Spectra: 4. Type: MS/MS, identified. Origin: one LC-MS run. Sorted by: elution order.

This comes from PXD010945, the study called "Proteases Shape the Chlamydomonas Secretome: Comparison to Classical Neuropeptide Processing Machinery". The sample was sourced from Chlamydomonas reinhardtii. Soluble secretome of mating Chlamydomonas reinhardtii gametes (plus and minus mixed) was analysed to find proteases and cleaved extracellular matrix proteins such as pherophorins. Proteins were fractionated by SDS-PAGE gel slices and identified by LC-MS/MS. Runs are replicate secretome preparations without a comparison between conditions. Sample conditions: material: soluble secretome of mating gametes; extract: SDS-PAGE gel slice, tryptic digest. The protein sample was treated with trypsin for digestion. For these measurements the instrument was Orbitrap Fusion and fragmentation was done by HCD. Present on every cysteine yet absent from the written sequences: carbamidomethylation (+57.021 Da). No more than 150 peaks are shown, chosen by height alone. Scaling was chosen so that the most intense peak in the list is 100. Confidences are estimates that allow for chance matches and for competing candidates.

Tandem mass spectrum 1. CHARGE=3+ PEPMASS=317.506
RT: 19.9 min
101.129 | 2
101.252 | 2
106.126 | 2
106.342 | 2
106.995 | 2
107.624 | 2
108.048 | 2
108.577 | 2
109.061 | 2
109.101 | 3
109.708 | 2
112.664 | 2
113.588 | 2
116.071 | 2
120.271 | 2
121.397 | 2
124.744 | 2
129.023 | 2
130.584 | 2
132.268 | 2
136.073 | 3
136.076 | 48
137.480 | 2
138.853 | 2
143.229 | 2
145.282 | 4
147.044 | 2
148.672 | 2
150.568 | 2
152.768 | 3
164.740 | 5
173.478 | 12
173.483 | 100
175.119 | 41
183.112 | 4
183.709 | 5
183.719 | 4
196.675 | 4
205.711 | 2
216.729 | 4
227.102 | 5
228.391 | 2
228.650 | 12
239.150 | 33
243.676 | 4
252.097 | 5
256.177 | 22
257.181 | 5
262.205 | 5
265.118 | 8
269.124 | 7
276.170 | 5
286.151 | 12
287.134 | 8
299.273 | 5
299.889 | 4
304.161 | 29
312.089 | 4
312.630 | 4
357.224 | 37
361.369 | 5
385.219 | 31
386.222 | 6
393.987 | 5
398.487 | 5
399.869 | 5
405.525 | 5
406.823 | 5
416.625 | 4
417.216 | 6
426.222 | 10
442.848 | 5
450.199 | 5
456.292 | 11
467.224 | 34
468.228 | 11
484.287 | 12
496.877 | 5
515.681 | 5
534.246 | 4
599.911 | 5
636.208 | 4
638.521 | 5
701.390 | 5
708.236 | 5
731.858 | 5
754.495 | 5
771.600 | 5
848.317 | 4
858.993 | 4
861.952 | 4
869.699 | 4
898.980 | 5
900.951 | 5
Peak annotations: 175.12 = y(1); 304.16 = y(2); 467.22 = y(3); 426.22 = y(6)^2; 256.18 = b(2); 385.22 = b(3); 484.29 = b(4); 286.15 = y(2)-H2O; 287.13 = y(2)-NH3; 450.20 = y(3)-NH3; 417.22 = y(6)-H2O^2; 239.15 = b(2)-NH3; 357.22 = a(3); 456.29 = a(4); 136.08 = imm Y; 257.18 = b(2) M+1; 386.22 = b(3) M+1; 468.23 = y(3) M+1
Hits:
1) VREVYER	0.99
Modified residues: none; Calculated mass: 949.4981 Da; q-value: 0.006

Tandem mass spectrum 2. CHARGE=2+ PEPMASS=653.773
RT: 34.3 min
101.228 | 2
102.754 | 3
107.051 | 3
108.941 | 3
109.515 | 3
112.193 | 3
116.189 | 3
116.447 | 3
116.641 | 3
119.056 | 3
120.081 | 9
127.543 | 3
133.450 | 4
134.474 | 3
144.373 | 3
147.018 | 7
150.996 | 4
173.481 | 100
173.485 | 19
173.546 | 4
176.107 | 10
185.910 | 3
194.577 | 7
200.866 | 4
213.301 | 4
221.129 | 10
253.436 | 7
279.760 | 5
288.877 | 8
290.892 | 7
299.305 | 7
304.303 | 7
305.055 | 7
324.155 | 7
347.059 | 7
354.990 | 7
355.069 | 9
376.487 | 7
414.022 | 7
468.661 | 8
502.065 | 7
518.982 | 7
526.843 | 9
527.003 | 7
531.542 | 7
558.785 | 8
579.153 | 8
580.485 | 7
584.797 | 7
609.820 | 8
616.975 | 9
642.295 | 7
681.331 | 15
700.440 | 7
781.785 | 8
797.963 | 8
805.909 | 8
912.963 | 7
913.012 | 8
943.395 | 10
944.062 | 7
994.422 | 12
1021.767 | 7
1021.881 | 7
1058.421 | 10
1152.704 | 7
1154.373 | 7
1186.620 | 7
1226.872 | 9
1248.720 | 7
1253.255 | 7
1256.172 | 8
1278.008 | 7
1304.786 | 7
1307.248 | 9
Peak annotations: 681.33 = y(6); 943.40 = y(8); 1058.42 = y(9); 994.42 = y(9)-CH4SO; 221.13 = a(2); 120.08 = imm F
Hits:
1) FTDM[Oxidation]DSYNAAR	0.90
Modified residues: oxidation on M4; Calculated mass: 1305.5296 Da; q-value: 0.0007

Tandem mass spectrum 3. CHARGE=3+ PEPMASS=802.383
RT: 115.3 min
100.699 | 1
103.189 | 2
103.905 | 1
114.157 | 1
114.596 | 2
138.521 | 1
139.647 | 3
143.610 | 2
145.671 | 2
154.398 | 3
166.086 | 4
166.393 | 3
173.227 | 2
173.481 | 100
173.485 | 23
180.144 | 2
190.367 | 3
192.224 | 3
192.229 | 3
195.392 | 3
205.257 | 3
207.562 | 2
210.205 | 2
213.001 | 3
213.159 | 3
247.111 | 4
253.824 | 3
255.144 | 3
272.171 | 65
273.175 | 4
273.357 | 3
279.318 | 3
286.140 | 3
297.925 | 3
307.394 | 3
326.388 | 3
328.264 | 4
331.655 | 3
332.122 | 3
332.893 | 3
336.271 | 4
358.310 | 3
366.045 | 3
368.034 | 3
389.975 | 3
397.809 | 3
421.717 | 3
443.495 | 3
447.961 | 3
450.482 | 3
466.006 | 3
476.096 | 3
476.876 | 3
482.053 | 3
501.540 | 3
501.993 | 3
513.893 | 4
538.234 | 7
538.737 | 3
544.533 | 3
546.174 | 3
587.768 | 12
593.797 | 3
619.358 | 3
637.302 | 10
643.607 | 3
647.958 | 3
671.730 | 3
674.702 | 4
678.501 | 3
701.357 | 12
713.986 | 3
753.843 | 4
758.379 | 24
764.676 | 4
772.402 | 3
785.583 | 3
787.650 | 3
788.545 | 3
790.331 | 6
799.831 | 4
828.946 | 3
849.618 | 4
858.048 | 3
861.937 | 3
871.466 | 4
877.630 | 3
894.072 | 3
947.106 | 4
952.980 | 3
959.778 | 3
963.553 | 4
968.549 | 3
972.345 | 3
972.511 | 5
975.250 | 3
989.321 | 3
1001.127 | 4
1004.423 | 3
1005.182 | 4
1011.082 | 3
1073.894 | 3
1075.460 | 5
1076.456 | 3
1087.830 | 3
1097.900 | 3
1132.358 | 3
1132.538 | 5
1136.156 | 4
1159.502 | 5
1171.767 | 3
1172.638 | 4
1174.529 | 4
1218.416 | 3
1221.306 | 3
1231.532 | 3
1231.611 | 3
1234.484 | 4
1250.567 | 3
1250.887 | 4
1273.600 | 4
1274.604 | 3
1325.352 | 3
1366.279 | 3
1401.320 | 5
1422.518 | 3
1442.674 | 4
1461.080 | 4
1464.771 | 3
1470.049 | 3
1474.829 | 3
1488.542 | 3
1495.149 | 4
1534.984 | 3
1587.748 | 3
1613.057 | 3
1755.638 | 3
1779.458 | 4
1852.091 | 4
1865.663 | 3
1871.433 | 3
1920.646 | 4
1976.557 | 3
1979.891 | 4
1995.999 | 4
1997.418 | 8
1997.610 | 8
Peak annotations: 272.17 = y(2); 701.36 = y(7); 758.38 = y(8); 871.47 = y(9); 972.51 = y(10); 1132.54 = y(11); 1231.61 = y(12); 247.11 = b(2); 790.33 = b(7); 1004.42 = b(9); 1075.46 = b(10); 1174.53 = b(11); 1273.60 = b(12); 255.14 = y(2)-NH3; 286.14 = int(DGI); 273.18 = y(2) M+1; 1076.46 = b(10) M+1; 1274.60 = b(12) M+1
Hits:
1) VM[Oxidation]DGIEEVDAVVCTLGGSVADPR	0.99
Modified residues: oxidation on M2; Calculated mass: 2404.1250 Da; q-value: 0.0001

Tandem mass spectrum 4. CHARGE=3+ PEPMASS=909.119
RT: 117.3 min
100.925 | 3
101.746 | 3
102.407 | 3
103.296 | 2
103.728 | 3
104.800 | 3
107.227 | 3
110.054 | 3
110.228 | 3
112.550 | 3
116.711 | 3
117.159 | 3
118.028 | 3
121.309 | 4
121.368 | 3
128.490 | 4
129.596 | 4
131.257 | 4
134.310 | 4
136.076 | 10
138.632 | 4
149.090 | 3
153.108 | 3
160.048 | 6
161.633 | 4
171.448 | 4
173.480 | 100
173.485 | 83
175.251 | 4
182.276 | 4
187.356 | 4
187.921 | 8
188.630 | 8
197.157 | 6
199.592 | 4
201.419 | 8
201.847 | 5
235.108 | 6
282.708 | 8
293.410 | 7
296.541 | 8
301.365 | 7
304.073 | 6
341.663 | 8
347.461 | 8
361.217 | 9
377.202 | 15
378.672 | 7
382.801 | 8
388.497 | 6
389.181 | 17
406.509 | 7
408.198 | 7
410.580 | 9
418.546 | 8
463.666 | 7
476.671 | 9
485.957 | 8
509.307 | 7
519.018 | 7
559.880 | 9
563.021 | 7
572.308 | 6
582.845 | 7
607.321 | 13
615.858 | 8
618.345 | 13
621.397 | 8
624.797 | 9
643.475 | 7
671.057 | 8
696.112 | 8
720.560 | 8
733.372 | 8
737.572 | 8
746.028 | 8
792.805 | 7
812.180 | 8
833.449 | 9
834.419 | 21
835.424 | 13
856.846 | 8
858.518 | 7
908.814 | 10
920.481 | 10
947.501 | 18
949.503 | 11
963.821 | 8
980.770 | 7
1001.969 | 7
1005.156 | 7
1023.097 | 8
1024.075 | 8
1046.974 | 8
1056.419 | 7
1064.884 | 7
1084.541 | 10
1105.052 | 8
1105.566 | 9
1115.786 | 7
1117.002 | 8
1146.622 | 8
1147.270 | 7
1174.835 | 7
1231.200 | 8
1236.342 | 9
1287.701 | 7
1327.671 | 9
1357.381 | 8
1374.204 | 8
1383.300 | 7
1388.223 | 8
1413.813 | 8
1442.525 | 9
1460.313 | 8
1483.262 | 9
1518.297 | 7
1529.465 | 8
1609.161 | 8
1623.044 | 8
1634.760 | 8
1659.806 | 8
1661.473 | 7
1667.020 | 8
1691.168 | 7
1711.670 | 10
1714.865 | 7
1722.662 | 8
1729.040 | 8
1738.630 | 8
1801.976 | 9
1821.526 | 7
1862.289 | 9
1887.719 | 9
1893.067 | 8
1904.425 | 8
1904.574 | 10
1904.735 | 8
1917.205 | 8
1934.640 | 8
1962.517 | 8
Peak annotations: 377.20 = y(3); 618.35 = y(5); 733.37 = y(6); 834.42 = y(7); 947.50 = y(8); 235.11 = b(2); 1084.54 = b(12); 389.18 = b(4)-H2O; 136.08 = imm Y; 835.42 = y(7) M+1
Hits:
1) AYTAPGQAGPVALEMYSALTDIQTEK	0.90
Modified residues: none; Calculated mass: 2724.3316 Da; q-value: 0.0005